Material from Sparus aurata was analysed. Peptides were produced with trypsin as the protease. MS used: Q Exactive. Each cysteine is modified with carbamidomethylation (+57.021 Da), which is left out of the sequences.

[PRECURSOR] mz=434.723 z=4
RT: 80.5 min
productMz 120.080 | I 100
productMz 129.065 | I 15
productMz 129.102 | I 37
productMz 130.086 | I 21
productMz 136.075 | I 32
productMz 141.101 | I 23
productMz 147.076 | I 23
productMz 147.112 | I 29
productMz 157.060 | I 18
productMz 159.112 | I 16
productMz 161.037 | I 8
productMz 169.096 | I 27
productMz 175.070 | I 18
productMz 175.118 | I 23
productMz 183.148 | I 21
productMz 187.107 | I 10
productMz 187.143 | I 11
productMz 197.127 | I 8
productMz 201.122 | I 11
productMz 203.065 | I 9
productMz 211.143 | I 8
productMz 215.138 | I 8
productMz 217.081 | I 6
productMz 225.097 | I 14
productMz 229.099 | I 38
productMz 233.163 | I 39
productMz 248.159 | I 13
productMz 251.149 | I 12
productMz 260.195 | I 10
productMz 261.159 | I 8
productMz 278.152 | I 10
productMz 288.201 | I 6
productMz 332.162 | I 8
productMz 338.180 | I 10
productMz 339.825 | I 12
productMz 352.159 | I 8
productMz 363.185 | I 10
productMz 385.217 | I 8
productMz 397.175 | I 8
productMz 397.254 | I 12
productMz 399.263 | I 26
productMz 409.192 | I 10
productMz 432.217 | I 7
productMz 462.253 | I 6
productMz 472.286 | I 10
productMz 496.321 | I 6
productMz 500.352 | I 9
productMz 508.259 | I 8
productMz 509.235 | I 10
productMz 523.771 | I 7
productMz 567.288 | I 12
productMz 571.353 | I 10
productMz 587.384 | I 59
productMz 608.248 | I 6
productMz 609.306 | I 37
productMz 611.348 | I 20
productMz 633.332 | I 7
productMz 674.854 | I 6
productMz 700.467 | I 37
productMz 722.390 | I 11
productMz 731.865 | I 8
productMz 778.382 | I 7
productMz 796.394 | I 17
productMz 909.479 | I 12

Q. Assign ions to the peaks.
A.
147.112 y1 +K
248.159 y2 +T
385.217 y3 +H
633.332 y5 +TF
796.394 y6 +Y
909.479 y7 +I
523.771 y8^2 +H
567.288 y9^2 +S
731.865 y12^2 +DTL
187.107 b2 +VS
129.102 y1-H2O
130.086 y1-NH3
778.382 y6-H2O
169.096 b2-H2O
159.112 a2
338.180 LSH internal
120.080 imm F
136.075 imm Y

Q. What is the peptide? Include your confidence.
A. VSSDTLSHIYTFHTK
Chance of being right: 99%
Close rivals: none close

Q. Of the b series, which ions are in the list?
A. b2.